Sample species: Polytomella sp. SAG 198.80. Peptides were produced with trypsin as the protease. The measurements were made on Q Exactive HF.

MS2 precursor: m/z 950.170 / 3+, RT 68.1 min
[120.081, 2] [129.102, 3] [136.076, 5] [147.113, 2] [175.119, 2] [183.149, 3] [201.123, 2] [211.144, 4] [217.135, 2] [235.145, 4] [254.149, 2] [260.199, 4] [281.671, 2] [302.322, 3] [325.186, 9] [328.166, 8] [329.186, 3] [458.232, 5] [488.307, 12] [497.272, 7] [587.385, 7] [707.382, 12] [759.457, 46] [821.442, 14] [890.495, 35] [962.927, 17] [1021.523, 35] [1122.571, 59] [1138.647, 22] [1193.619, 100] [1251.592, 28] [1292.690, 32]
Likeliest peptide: GDKPVPINPFTAGVYVATMMATVEVLK [strong, 90%]
PTMs: none
Chemical formula: C130H210N30O37S2
Observed mass: 2847.488 Da
Residues whose order the peaks leave open: G1-V5, P6-N8, P9-Y15, A21-T22, E24-V25
Assigned peaks:
120.081	imm(F)
129.102	y1-H2O
136.076	imm(Y)
147.113	y1
183.149	int. PI-CO
201.123	int. TV
211.144	int. PI
260.199	y2
325.186	int. PIN
488.307	y4
497.272	b5
587.385	y5
759.457	y7
821.442	b8
890.495	y8
1021.523	y9
1122.571	y10
1193.619	y11
1292.690	y12